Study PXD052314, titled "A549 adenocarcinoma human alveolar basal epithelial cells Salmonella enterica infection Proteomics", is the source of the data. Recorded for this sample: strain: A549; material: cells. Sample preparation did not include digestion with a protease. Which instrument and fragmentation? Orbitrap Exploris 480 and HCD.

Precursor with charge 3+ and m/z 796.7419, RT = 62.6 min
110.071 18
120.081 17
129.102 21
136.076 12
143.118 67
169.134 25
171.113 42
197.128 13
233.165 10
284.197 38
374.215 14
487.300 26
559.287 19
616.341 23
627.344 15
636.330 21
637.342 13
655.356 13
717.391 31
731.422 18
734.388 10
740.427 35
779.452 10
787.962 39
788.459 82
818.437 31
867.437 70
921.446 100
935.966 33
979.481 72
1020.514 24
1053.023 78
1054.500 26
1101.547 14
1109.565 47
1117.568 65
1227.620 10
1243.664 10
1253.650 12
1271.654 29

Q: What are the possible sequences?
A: GILFSHPRDFTPVCTTELGRAA
Probability: 0.99

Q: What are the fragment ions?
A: 921.446 -> y9, 1053.023 -> y19++, 979.481 -> y18++, 867.437 -> y16++, 143.118 -> a2, 1117.568 -> y11, 1109.565 -> y20++, 171.113 -> b2, 284.197 -> b3, 935.966 -> y17++, 818.437 -> y8, 717.391 -> y7, 1271.654 -> b11, 487.300 -> y5, 169.134 -> internal PV-CO, 1020.514 -> y10, 616.341 -> y6, 636.330 -> b11++, 559.287 -> y11++, 110.071 -> immonium H, 120.081 -> immonium F, 374.215 -> y4, 655.356 -> b6, 197.128 -> internal PV, 637.342 -> b6-H2O, 1253.650 -> b11-H2O, 1243.664 -> a11, 734.388 -> b13++